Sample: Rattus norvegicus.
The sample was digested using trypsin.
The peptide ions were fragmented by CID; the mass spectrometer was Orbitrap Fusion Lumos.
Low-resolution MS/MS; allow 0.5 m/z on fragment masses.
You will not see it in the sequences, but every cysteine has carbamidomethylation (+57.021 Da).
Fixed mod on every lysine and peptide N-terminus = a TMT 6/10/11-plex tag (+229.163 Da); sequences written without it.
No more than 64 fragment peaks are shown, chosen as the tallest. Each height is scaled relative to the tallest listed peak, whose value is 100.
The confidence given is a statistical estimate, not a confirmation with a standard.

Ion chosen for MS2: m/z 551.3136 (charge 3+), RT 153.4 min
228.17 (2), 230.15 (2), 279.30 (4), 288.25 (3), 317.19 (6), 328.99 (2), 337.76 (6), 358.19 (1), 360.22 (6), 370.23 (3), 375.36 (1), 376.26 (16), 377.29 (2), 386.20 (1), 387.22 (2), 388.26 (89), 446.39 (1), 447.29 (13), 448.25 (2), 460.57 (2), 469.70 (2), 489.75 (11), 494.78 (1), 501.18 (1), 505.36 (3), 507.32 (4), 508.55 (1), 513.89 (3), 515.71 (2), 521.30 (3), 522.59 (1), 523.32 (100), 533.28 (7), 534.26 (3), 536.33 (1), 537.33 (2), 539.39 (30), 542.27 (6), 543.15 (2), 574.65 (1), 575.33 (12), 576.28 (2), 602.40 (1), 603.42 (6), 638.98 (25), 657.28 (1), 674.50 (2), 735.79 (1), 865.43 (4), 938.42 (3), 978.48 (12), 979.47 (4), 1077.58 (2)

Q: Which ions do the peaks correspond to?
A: y1+ +K 376.26; y2+ +A 447.29; y3+ +Q 575.33; y3++ 288.25; y4+ +V 674.50; y4++ 337.76; y7++ +DYI 533.28; b5+ 865.43; b6+ +I 978.48; b6++ 489.75; b7+ +V 1077.58; b7++ 539.39; b8++ +Q 603.42; b9++ +A 638.98; y1+ isotope 377.29; y2+ isotope 448.25; y3+ isotope 576.28; b6+ isotope 979.47

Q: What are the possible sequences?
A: EIDDYIVQAK 0.99

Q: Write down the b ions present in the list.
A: b5, b6, b7, b8 and b9.